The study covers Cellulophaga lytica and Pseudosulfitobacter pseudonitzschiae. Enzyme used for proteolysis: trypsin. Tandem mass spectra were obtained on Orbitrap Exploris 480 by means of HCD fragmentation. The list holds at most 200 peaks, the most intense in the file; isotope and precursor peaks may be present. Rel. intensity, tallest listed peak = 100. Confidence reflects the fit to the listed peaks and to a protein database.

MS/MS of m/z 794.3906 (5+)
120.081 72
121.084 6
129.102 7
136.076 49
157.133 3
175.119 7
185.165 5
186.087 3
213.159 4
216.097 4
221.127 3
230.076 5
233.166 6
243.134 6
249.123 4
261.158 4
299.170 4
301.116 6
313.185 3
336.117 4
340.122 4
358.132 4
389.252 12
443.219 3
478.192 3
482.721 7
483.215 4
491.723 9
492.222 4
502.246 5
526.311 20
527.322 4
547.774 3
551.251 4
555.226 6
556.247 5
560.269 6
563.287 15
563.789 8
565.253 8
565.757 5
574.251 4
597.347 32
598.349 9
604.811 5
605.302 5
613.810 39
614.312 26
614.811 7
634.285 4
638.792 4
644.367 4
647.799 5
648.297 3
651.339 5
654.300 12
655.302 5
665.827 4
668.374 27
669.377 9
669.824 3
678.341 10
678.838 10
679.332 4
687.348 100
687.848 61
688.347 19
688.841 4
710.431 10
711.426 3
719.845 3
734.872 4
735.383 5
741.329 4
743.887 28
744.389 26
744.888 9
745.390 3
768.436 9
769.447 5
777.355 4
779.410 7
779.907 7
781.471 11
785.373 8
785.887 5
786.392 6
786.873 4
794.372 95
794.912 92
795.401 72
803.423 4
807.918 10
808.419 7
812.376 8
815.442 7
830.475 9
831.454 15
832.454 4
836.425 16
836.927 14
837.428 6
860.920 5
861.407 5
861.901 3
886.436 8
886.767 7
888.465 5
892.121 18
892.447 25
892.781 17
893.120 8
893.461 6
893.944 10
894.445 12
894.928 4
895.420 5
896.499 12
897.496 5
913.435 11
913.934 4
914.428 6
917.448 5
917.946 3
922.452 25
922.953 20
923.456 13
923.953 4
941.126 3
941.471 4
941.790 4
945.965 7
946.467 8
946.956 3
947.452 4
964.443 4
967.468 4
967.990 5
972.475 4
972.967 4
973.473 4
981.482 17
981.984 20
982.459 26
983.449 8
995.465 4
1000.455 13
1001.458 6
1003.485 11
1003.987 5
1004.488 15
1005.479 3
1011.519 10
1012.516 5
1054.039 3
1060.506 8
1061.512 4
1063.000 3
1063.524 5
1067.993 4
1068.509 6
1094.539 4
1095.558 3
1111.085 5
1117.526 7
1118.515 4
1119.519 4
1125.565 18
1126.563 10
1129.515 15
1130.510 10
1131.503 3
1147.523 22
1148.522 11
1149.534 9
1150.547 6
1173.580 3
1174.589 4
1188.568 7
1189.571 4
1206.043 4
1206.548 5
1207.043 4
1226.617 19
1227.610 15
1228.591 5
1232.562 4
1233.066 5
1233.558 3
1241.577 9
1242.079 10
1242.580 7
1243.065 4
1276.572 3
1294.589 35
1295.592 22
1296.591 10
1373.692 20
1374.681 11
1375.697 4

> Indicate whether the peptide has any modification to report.
No modification to report.

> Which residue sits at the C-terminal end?
Arginine, R.

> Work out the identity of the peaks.
175.119 -> y_1+, 389.252 -> y_3+, 526.311 -> y_4+, 597.347 -> y_5+, 710.431 -> y_6+, 781.471 -> y_7+, 261.158 -> y_7+++, 896.499 -> y_8+, 1011.519 -> y_9+, 1125.565 -> y_10+, 563.287 -> y_10++, 1226.617 -> y_11+, 613.810 -> y_11++, 1373.692 -> y_12+, 687.348 -> y_12++, 743.887 -> y_13++, 779.410 -> y_14++, 807.918 -> y_15++, 836.425 -> y_16++, 893.944 -> y_17++, 922.452 -> y_18++, 892.121 -> y_26+++, 941.126 -> y_27+++, 654.300 -> b_7+, 741.329 -> b_8+, 812.376 -> b_9+, 913.435 -> b_10+, 1000.455 -> b_11+, 1147.523 -> b_12+, 1294.589 -> b_13+, 647.799 -> b_13++, 860.920 -> b_17++, 917.448 -> b_18++, 945.965 -> b_19++, 981.482 -> b_20++, 1063.000 -> b_21++, 785.373 -> b_24+++, 1206.043 -> b_25++, 1241.577 -> b_26++, 604.811 -> y_11-H2O++, 605.302 -> y_11-NH3++, 678.341 -> y_12-H2O++, 734.872 -> y_13-H2O++, 735.383 -> y_13-NH3++, 995.465 -> y_19-NH3++, 491.723 -> b_11-H2O++, 1129.515 -> b_12-H2O+, 565.253 -> b_12-H2O++, 1276.572 -> b_13-H2O+, 638.792 -> b_13-H2O++, 972.475 -> b_20-H2O++, 1232.562 -> b_26-H2O++, 186.087 -> int GGA, 216.097 -> int TN, 221.127 -> int FT-CO, 230.076 -> int ND, 249.123 -> int FT, 299.170 -> int GGAI, 301.116 -> int DGGA, 313.185 -> int PSK, 336.117 -> int YGD, 478.192 -> int FTND, 120.081 -> imm(F), 136.076 -> imm(Y), 121.084 -> imm(F) M+1, 492.222 -> b_11-H2O++ M+1, 563.789 -> y_10++ M+1, 565.757 -> b_12-H2O++ M+1, 598.349 -> y_5+ M+1, 614.312 -> y_11++ M+1, 614.811 -> y_11++ M+2, 648.297 -> b_13++ M+1, 655.302 -> b_7+ M+1, 678.838 -> y_12-H2O++ M+1, 687.848 -> y_12++ M+1, 688.347 -> y_12++ M+2, 744.389 -> y_13++ M+1, 744.888 -> y_13++ M+2, 745.390 -> y_13++ M+3, 779.907 -> y_14++ M+1, 808.419 -> y_15++ M+1, 836.927 -> y_16++ M+1, 837.428 -> y_16++ M+2, 892.447 -> y_26+++ M+1, 892.781 -> y_26+++ M+2, 893.120 -> y_26+++ M+3, 894.445 -> y_17++ M+1, 897.496 -> y_8+ M+1, 917.946 -> b_18++ M+1, 922.953 -> y_18++ M+1, 923.456 -> y_18++ M+2, 923.953 -> y_18++ M+3, 946.467 -> b_19++ M+1, 981.984 -> b_20++ M+1, 1001.458 -> b_11+ M+1, 1012.516 -> y_9+ M+1, 1126.563 -> y_10+ M+1, 1130.510 -> b_12-H2O+ M+1, 1148.522 -> b_12+ M+1, 1149.534 -> b_12+ M+2, 1150.547 -> b_12+ M+3, 1206.548 -> b_25++ M+1, 1207.043 -> b_25++ M+2, 1227.610 -> y_11+ M+1, 1233.066 -> b_26-H2O++ M+1, 1233.558 -> b_26-H2O++ M+2, 1242.079 -> b_26++ M+1, 1242.580 -> b_26++ M+2, 1295.592 -> b_13+ M+1, 1296.591 -> b_13+ M+2

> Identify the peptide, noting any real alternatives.
AGTMGHVSATSFFPSKNLGAYGDGGAIFTNDDALAHTLR
Probability: 99%

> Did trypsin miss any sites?
Count: 1. Location: after K16.